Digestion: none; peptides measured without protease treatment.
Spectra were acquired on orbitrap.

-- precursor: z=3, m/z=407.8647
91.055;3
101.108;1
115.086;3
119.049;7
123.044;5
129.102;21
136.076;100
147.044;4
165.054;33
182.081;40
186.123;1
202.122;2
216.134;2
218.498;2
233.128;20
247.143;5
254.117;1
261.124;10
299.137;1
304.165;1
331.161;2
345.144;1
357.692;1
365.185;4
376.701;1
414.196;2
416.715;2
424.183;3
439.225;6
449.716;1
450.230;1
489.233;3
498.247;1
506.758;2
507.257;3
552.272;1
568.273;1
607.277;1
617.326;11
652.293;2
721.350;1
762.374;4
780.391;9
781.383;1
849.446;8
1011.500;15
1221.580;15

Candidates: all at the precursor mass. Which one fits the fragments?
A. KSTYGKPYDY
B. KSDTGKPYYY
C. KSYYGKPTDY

B, that is, KSDTGKPYYY.

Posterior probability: 99%
Identified fragments: 101.108: a1, 136.076: immonium Y, 182.081: y1, 186.123: internal-GK, 216.134: b2, 233.128: internal-PY-CO, 261.124: internal-PY, 331.161: b3, 345.144: y2, 357.692: b7++, 414.196: b4-H2O, 424.183: internal-PYY, 439.225: b8++, 489.233: b5, 617.326: b6, 1221.580: precursor